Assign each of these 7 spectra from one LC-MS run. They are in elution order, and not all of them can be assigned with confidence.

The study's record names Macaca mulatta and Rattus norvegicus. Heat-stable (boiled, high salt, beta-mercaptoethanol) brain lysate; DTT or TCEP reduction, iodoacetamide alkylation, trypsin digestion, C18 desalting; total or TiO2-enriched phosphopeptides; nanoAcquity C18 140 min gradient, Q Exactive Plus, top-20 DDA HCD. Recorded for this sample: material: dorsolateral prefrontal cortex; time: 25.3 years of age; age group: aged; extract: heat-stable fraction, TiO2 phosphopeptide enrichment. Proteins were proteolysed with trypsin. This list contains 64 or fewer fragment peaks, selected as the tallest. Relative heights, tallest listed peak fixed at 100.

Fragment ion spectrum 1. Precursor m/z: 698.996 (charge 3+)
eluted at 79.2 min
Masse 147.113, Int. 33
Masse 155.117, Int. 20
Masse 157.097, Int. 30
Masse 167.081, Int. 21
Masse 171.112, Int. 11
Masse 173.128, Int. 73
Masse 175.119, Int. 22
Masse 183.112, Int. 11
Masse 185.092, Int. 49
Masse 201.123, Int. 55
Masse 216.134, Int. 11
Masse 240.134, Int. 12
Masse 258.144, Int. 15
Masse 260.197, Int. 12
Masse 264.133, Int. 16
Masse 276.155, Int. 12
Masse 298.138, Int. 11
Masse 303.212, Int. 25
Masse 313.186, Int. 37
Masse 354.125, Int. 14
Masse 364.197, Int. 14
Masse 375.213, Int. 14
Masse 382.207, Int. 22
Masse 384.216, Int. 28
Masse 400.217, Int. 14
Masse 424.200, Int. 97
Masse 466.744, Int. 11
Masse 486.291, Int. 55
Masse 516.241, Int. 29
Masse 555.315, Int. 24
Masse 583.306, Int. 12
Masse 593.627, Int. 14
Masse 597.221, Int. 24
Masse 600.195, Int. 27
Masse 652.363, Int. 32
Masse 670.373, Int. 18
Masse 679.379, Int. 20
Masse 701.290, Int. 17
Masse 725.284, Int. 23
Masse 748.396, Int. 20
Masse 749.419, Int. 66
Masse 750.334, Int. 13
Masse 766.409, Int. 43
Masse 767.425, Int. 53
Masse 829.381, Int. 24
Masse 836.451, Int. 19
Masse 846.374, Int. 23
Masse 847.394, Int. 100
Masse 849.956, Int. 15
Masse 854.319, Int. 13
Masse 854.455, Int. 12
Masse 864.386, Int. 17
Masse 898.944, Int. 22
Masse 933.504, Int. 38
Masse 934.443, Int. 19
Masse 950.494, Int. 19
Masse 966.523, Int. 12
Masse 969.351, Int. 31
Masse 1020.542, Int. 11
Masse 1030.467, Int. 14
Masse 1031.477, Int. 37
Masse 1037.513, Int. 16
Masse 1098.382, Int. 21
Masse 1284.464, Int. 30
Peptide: LSPSKS(ph)PSLSPSPPS(ph)PLEK
ID confidence: favoured, 70%
Next best: LSPSKSPS(ph)LSPSPPS(ph)PLEK (outside chance, 15%); LSPS(ph)KSPSLSPSPPS(ph)PLEK (outside chance, 10%)
Same sequence; the site is what is uncertain.
Interpreted peaks for the leading candidate: 147.11 y1, 276.16 y2, 486.29 y4, 750.33 y6, 847.39 y7, 424.20 y7++, 1031.48 y9, 516.24 y9++, 201.12 b2, 864.39 b8, 258.14 y2-H2O, 555.32 y5-H3PO4, 652.36 y6-H3PO4, 749.42 y7-H3PO4, 829.38 y7-H2O, 375.21 y7-H3PO4++, 836.45 y8-H3PO4, 933.50 y9-H3PO4, 1020.54 y10-H3PO4, 898.94 y17-H3PO4++, 183.11 b2-H2O, 679.38 b7-H3PO4, 766.41 b8-H3PO4, 846.37 b8-H2O, 966.52 b10-H3PO4, 173.13 a2, 157.10 int SP-CO, 167.08 int SP-H2O, 185.09 int SP, 216.13 int SK, 313.19 int PSK, 400.22 int SPSK, 701.29 int PPS(ph)PLE

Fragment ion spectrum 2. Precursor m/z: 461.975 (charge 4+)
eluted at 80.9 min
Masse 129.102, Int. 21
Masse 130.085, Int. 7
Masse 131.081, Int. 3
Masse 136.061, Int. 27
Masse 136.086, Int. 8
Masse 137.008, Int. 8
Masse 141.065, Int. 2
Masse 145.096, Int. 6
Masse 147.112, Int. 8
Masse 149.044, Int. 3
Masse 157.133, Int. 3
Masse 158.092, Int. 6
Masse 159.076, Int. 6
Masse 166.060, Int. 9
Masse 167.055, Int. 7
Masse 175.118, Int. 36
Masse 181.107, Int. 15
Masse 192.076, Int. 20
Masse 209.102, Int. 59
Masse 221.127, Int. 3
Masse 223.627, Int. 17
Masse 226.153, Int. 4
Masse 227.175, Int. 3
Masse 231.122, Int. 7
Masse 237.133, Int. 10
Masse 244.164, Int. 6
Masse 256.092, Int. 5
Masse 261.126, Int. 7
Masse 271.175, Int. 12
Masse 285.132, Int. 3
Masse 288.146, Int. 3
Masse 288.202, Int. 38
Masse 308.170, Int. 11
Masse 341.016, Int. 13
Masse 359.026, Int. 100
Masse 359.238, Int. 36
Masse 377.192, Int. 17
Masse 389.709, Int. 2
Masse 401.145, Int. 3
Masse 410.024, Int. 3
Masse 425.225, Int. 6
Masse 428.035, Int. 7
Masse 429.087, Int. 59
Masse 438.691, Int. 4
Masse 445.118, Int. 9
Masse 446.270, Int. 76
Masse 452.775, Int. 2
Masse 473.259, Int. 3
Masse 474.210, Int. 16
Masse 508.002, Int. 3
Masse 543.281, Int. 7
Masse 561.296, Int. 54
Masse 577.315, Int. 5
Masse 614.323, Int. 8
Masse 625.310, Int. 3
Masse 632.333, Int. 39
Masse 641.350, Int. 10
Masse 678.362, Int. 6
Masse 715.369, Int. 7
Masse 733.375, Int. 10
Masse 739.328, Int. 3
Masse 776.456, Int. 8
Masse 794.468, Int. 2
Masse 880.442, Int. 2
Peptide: AHVS(ph)PQKHFTADSALR
ID confidence: secure, 99%
Next best: none in contention
Backbone bonds with an ion: 11 of 15
Interpreted peaks: 175.12 y1, 288.20 y2, 359.24 y3, 446.27 y4, 561.30 y5, 632.33 y6, 733.38 y7, 880.44 y8, 425.23 y11+++, 209.10 b2, 308.17 b3, 158.09 y1-NH3, 271.18 y2-NH3, 543.28 y5-H2O, 614.32 y6-H2O, 715.37 y7-H2O, 377.19 b4-H3PO4, 474.21 b8-H2O++, 181.11 a2, 131.08 int SA-CO, 141.07 int SA-H2O, 159.08 int SA, 237.13 int HV, 285.13 int HF

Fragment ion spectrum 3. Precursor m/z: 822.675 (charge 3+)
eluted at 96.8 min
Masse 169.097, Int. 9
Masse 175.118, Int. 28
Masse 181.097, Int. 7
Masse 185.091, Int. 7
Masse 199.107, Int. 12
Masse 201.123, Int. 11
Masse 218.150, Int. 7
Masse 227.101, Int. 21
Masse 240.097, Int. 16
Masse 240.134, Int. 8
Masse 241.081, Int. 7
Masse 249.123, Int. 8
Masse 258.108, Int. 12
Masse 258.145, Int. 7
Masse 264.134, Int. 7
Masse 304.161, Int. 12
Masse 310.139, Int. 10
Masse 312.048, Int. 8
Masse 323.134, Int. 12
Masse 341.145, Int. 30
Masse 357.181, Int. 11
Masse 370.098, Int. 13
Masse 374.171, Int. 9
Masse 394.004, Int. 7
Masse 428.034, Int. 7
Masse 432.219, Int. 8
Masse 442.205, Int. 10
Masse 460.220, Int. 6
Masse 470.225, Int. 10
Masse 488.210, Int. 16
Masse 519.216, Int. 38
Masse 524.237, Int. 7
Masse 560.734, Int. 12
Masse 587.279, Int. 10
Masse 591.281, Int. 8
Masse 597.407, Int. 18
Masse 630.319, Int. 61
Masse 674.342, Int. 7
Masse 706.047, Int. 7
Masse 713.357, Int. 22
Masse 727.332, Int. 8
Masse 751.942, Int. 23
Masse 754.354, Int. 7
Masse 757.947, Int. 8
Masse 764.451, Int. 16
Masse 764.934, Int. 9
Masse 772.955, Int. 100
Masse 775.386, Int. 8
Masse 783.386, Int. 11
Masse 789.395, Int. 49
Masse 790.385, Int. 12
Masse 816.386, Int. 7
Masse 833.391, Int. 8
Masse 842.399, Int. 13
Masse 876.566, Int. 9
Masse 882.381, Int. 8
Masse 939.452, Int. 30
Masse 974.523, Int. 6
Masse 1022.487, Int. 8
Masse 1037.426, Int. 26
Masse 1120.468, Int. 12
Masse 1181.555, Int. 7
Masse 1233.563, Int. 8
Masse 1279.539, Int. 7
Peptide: EQTFVSAAGDELT(ph)PET(ph)PTQER
ID confidence: secure, 98%
Next best: none in contention
Backbone bonds with an ion: 6 of 20
Interpreted peaks: 175.12 y1, 304.16 y2, 432.22 y3, 630.32 y5, 1037.43 y8, 519.22 y8++, 258.11 b2, 713.36 y6-H3PO4, 357.18 y6-H3PO4++, 842.40 y7-H3PO4, 939.45 y8-H3PO4, 470.23 y8-H3PO4++, 1120.47 y9-H3PO4, 560.73 y9-H3PO4++, 882.38 y16-H3PO4++, 240.10 b2-H2O, 241.08 b2-NH3, 341.15 b3-H2O, 488.21 b4-H2O, 587.28 b5-H2O, 816.39 b8-H2O, 181.10 int PT-H2O, 199.11 int PT, 227.10 int PE, 240.13 int VSA-H2O, 249.12 int TF, 258.15 int VSA

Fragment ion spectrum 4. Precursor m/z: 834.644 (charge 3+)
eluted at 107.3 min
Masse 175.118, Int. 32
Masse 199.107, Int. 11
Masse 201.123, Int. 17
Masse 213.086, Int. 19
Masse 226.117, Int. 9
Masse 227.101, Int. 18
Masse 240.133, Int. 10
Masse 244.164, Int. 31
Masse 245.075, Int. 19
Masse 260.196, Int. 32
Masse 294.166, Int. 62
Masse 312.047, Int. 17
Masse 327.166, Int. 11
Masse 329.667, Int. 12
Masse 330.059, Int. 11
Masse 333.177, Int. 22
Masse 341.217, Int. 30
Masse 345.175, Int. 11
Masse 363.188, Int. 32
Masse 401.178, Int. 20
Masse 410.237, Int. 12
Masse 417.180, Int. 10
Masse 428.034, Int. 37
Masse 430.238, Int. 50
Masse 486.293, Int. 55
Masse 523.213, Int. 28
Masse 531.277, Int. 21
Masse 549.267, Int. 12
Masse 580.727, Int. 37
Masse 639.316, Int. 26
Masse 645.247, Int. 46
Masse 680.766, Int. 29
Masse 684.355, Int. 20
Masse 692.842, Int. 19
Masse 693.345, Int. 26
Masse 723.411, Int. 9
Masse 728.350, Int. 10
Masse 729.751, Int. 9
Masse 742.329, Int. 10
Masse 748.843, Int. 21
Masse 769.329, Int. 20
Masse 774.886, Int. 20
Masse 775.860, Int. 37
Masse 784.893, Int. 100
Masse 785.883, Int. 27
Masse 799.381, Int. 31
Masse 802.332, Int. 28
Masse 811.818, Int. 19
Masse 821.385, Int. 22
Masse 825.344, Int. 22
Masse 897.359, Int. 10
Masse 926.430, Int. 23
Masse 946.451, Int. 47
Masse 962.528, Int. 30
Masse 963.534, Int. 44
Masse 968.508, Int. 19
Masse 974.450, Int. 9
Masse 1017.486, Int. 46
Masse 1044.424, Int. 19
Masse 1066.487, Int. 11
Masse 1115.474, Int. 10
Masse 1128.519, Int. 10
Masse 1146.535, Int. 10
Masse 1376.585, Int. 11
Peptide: RHS(ph)WHDEDDEAFDES(ph)PELK
ID confidence: secure, 99%
Next best: none in contention
Backbone bonds with an ion: 6 of 18
Interpreted peaks: 260.20 y2, 486.29 y4, 897.36 y7, 1044.42 y8, 1115.47 y9, 294.17 b2, 729.75 b11++, 684.36 y6-H3PO4, 799.38 y7-H3PO4, 946.45 y8-H3PO4, 1017.49 y9-H3PO4, 1146.54 y10-H3PO4, 1376.59 y12-H3PO4, 363.19 b3-H3PO4, 549.27 b4-H3PO4, 401.18 b6-H3PO4++, 523.21 b8-H3PO4++, 580.73 b9-H3PO4++, 645.25 b10-H3PO4++, 680.77 b11-H3PO4++, 811.82 b13-H3PO4++

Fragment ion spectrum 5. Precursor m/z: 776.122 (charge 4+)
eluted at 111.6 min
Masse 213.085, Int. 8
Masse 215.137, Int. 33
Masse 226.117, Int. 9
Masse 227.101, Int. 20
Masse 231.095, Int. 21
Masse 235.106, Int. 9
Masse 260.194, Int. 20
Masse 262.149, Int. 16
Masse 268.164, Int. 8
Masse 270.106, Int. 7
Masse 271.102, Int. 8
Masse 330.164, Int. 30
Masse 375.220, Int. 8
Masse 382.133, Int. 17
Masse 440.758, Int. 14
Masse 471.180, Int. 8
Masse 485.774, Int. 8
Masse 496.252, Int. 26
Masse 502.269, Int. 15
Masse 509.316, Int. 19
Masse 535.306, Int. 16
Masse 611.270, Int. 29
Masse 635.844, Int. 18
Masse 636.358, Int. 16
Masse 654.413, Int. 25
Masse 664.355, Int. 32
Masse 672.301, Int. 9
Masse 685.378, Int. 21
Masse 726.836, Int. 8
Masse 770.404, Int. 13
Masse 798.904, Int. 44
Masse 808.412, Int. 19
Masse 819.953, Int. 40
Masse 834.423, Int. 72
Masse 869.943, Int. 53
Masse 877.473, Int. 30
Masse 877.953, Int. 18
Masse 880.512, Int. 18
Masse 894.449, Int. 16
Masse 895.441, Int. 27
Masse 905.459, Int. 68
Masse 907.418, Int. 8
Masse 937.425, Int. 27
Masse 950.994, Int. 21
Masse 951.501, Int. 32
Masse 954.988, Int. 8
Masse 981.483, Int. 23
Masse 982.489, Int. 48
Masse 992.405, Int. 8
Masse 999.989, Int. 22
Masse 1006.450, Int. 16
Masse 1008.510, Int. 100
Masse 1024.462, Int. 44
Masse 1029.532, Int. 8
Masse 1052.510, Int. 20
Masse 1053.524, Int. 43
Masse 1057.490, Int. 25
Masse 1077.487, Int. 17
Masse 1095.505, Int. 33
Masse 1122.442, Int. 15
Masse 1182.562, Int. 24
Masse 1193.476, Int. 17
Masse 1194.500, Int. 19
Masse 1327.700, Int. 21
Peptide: VRGPVPQHVVEEPDGAAAVASGSS(ph)LDSFSR
ID confidence: uncertain, 55%
Next best: VRGPVPQHVVEEPDGAAAVASGS(ph)SLDSFSR (outside chance, 35%)
Same sequence; the site is what is uncertain.
Protein match: Proline-rich transmembrane protein 3 (PRRT3, F7HJU3)
Species: Macaca mulatta
Interpreted peaks for the leading candidate: 262.15 y2, 496.25 y4, 611.27 y5, 1122.44 y10, 1193.48 y11, 509.32 b5, 485.77 b9++, 1327.70 b12, 664.36 b12++, 798.90 b15++, 834.42 b16++, 869.94 b17++, 905.46 b18++, 954.99 b19++, 937.43 y9-H3PO4, 1024.46 y10-H3PO4, 1095.51 y11-H3PO4, 1053.52 b22-H2O++, 270.11 int PDG

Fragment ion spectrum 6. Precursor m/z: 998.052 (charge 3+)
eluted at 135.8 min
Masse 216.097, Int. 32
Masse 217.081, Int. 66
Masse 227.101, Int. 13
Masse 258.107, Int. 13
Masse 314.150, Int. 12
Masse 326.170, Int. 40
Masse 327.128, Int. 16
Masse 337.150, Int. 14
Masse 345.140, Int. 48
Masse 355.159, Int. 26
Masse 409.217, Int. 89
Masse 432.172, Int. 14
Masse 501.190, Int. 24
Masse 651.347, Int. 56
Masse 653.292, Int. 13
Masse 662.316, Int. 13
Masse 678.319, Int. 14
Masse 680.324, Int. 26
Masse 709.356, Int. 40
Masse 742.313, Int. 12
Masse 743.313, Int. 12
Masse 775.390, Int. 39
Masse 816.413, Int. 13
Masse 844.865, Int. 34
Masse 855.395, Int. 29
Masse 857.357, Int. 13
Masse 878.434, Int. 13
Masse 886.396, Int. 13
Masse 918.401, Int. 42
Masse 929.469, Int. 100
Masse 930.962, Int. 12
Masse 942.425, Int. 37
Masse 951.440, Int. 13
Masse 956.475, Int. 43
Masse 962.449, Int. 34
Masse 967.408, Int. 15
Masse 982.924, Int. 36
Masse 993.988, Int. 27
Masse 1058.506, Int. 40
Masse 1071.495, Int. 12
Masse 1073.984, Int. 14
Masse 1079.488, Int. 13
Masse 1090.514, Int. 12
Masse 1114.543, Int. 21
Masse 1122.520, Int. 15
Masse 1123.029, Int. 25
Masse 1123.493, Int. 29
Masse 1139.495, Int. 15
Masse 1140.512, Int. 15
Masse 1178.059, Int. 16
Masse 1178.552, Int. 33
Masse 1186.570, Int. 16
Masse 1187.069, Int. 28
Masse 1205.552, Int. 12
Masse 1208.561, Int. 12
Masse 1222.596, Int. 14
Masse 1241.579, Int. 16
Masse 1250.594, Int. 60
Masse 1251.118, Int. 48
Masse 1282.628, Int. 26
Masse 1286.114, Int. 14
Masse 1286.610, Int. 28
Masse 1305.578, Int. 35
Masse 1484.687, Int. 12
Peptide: SEQSSMS(ph)IEFGQES(ph)PEHSLAM(ox)DFSR
ID confidence: uncertain, 55%
Next best: SEQSS(ph)MSIEFGQES(ph)PEHSLAM(ox)DFSR (outside chance, 35%); SEQS(ph)SMSIEFGQES(ph)PEHSLAM(ox)DFSR (outside chance, 5%)
Same sequence; the site is what is uncertain.
Interpreted peaks for the leading candidate: 409.22 y3, 742.31 y6, 855.40 y7, 942.43 y8, 1079.49 y9, 1305.58 y11, 653.29 y11++, 217.08 b2, 345.14 b3, 432.17 b4, 678.32 y6-CH4SO, 878.43 y8-CH4SO, 1241.58 y11-CH4SO, 844.87 y15-H3PO4++, 918.40 y16-H3PO4++, 982.92 y17-H3PO4++, 327.13 b3-H2O, 501.19 b5-H2O

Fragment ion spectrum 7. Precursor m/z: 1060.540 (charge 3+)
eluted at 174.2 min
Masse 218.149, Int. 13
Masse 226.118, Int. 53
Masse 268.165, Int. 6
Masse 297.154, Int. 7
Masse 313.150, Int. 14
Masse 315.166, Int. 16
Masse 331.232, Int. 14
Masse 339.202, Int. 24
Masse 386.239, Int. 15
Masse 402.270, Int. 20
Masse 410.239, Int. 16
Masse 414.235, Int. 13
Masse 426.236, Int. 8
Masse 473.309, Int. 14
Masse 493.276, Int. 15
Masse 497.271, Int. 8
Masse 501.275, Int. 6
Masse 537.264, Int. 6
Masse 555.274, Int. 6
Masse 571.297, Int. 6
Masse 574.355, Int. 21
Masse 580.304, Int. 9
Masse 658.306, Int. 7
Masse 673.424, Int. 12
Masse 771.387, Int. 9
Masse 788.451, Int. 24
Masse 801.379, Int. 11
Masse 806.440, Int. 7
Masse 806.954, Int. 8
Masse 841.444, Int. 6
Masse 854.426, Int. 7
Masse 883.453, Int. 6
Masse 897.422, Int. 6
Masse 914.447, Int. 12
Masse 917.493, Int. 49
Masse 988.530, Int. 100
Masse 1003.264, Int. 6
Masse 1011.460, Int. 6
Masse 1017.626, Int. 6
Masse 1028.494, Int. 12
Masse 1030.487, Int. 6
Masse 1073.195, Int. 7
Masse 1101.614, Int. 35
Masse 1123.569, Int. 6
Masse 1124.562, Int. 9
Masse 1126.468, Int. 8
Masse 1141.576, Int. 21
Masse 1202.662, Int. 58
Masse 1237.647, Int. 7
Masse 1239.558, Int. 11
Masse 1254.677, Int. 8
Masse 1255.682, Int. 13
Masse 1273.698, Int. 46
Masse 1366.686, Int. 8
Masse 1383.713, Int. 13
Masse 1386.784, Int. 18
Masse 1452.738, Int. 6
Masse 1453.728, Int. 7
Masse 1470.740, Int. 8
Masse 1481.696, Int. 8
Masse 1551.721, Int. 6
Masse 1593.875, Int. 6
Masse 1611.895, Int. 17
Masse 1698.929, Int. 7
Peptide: LSNVSSSGS(ph)INLLESPQLATLAEDVTAALAK
ID confidence: uncertain, 45%
Next best: LSNVSSS(ph)GSINLLESPQLATLAEDVTAALAK (outside chance, 30%); LSNVSS(ph)SGSINLLESPQLATLAEDVTAALAK (outside chance, 20%); LSNVS(ph)SSGSINLLESPQLATLAEDVTAALAK (outside chance, 5%)
Same sequence; the site is what is uncertain.
Interpreted peaks for the leading candidate: 218.15 y2, 331.23 y3, 402.27 y4, 473.31 y5, 574.36 y6, 673.42 y7, 788.45 y8, 917.49 y9, 988.53 y10, 1101.61 y11, 1202.66 y12, 1273.70 y13, 1386.78 y14, 1611.90 y16, 1698.93 y17, 315.17 b3, 414.24 b4, 1126.47 b11, 1239.56 b12, 1481.70 b14, 1255.68 y13-H2O, 1593.88 y16-H2O, 297.15 b3-H2O, 658.31 b7-NH3, 801.38 b9-H3PO4, 1028.49 b11-H3PO4, 1141.58 b12-H3PO4, 1254.68 b13-H3PO4, 1470.74 b15-H3PO4, 386.24 a4, 226.12 int PQ, 313.15 int SPQ, 339.20 int PQL, 410.24 int PQLA, 426.24 int SPQL